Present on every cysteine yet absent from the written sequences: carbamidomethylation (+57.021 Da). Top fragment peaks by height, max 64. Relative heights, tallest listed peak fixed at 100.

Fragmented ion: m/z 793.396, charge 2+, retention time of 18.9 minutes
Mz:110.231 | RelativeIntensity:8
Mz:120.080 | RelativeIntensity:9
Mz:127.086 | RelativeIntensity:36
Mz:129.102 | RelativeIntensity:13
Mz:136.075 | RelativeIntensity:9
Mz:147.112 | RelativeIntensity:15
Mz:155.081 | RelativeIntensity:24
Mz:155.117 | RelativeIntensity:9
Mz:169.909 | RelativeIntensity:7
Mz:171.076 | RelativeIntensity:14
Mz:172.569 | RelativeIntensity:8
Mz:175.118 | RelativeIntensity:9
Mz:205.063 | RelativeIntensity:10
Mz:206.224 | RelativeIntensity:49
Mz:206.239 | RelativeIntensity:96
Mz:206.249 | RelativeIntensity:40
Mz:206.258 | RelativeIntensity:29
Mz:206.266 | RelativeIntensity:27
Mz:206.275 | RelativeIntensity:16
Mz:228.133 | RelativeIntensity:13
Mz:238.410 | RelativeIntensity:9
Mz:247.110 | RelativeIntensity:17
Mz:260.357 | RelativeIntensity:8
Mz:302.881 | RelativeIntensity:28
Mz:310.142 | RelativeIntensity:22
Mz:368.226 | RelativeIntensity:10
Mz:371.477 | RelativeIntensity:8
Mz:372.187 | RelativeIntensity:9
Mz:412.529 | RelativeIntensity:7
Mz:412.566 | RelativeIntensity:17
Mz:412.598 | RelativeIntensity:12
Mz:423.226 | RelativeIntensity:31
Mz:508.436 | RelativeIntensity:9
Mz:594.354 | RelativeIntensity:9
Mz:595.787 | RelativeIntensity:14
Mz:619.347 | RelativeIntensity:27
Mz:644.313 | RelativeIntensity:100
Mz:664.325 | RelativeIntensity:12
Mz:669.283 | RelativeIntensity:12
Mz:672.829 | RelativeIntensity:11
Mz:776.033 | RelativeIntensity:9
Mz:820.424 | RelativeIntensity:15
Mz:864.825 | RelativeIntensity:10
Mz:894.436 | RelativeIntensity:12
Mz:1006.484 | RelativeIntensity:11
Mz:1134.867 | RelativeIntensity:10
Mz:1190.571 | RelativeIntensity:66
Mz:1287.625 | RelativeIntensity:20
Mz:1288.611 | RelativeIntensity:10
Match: AGIGPPSDASNPVLM(diox)K (fairly confident)
Molecular formula: C67H112N18O24S; Calculated monoisotopic mass: 1584.7818 Da; Organism: Mus musculus; Residues the ladder does not order: A1-I3, P6-S7, D8-A9, S10-N11, P12-V13
What each peak is:
Mz:110.231 | RelativeIntensity:8 | id:unknown
Mz:120.080 | RelativeIntensity:9 | id:unknown
Mz:127.086 | RelativeIntensity:36 | id:unknown
Mz:129.102 | RelativeIntensity:13 | id:y1-H2O+
Mz:136.075 | RelativeIntensity:9 | id:unknown
Mz:147.112 | RelativeIntensity:15 | id:y1+
Mz:155.081 | RelativeIntensity:24 | id:unknown
Mz:155.117 | RelativeIntensity:9 | id:unknown
Mz:169.909 | RelativeIntensity:7 | id:unknown
Mz:171.076 | RelativeIntensity:14 | id:unknown
Mz:172.569 | RelativeIntensity:8 | id:unknown
Mz:175.118 | RelativeIntensity:9 | id:unknown
Mz:205.063 | RelativeIntensity:10 | id:unknown
Mz:206.224 | RelativeIntensity:49 | id:unknown
Mz:206.239 | RelativeIntensity:96 | id:unknown
Mz:206.249 | RelativeIntensity:40 | id:unknown
Mz:206.258 | RelativeIntensity:29 | id:unknown
Mz:206.266 | RelativeIntensity:27 | id:unknown
Mz:206.275 | RelativeIntensity:16 | id:unknown
Mz:228.133 | RelativeIntensity:13 | id:internal GIG
Mz:238.410 | RelativeIntensity:9 | id:unknown
Mz:247.110 | RelativeIntensity:17 | id:unknown
Mz:260.357 | RelativeIntensity:8 | id:unknown
Mz:302.881 | RelativeIntensity:28 | id:unknown
Mz:310.142 | RelativeIntensity:22 | id:y2+
Mz:368.226 | RelativeIntensity:10 | id:unknown
Mz:371.477 | RelativeIntensity:8 | id:unknown
Mz:372.187 | RelativeIntensity:9 | id:unknown
Mz:412.529 | RelativeIntensity:7 | id:unknown
Mz:412.566 | RelativeIntensity:17 | id:unknown
Mz:412.598 | RelativeIntensity:12 | id:unknown
Mz:423.226 | RelativeIntensity:31 | id:y3+
Mz:508.436 | RelativeIntensity:9 | id:unknown
Mz:594.354 | RelativeIntensity:9 | id:unknown
Mz:595.787 | RelativeIntensity:14 | id:y11++
Mz:619.347 | RelativeIntensity:27 | id:y5+
Mz:644.313 | RelativeIntensity:100 | id:y12++
Mz:664.325 | RelativeIntensity:12 | id:unknown
Mz:669.283 | RelativeIntensity:12 | id:unknown
Mz:672.829 | RelativeIntensity:11 | id:y13++
Mz:776.033 | RelativeIntensity:9 | id:unknown
Mz:820.424 | RelativeIntensity:15 | id:y7+
Mz:864.825 | RelativeIntensity:10 | id:unknown
Mz:894.436 | RelativeIntensity:12 | id:unknown
Mz:1006.484 | RelativeIntensity:11 | id:y9+
Mz:1134.867 | RelativeIntensity:10 | id:unknown
Mz:1190.571 | RelativeIntensity:66 | id:y11+
Mz:1287.625 | RelativeIntensity:20 | id:y12+
Mz:1288.611 | RelativeIntensity:10 | id:unknown

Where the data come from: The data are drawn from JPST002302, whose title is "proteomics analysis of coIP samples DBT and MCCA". Species of origin: Mus musculus. Recorded for this sample: treatment: anti-MCCA antibody pull-down. Enzyme used for proteolysis: trypsin. Setup: Q Exactive, HCD.